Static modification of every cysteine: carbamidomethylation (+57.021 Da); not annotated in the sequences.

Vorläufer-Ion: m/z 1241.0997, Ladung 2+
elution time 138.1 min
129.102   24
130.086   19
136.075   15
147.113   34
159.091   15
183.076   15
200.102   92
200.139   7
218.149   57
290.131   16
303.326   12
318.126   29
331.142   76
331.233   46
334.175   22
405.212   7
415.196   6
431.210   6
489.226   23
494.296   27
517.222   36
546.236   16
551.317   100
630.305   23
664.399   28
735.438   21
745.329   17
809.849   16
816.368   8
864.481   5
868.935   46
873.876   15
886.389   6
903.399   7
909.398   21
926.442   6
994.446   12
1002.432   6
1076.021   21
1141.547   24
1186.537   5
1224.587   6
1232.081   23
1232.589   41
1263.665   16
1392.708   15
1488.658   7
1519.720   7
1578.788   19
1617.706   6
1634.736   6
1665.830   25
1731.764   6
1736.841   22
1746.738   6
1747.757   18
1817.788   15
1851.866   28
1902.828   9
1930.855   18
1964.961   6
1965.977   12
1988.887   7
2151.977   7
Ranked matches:
1. AQMWLDASWENREEAIGYLAK 99%
Modifications: none; Elemental formula: C111H165N29O34S; Monoisotopic mass: 2480.1794 Da; Precursor error: +2.2 ppm; Share of listed intensity explained: 92%; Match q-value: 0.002; Residues whose order the peaks leave open: A1-Q2, N11-R12
Interpreted peaks: 129.10 [y1-H2O]; 130.09 [y1-NH3]; 136.08 [imm(Y)]; 147.11 [y1]; 159.09 [imm(W)]; 183.08 [b2-NH3]; 200.10 [b2]; 200.14 [y2-H2O]; 218.15 [y2]; 290.13 [internal MW-CO]; 318.13 [internal MW]; 331.14 [b3]; 331.23 [y3]; 334.18 [internal IGY]; 405.21 [internal AIGY]; 415.20 [internal WLD]; 431.21 [internal MWL]; 489.23 [a4]; 494.30 [y4]; 517.22 [b4]; 546.24 [internal MWLD]; 551.32 [y5]; 630.31 [b5]; 664.40 [y6]; 735.44 [y7]; 745.33 [b6]; 816.37 [b7]; 864.48 [y8]; 868.94 [y15++]; 873.88 [b14++]; 903.40 [b8]; 909.40 [b15++]; 926.44 [y16++]; 994.45 [b17++]; 1076.02 [y18++]; 1141.55 [y19++]; 1232.08 [precursor-H2O++]; 1232.59 [precursor-NH3++]; 1263.67 [y11]; 1392.71 [y12]; 1488.66 [b12]; 1578.79 [y13]; 1617.71 [b13]; 1665.83 [y14]; 1736.84 [y15]; 1746.74 [b14]; 1817.79 [b15]; 1851.87 [y16]; 1930.86 [b16]; 1964.96 [y17]; 1965.98 [y17 isotope]

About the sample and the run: Conditions of this sample: organism: microbial mat metagenome (Epsilon- and Gammaproteobacteria); material: filamentous microbial biofilm; setting: shallow-water marine gas vent, about 3 m depth; extract: total protein, Laemmli buffer and urea, in-gel trypsin digest; method: label-free nanoLC-MS/MS, C18, Q Exactive HF, data-dependent acquisition. The proteins had been digested by trypsin.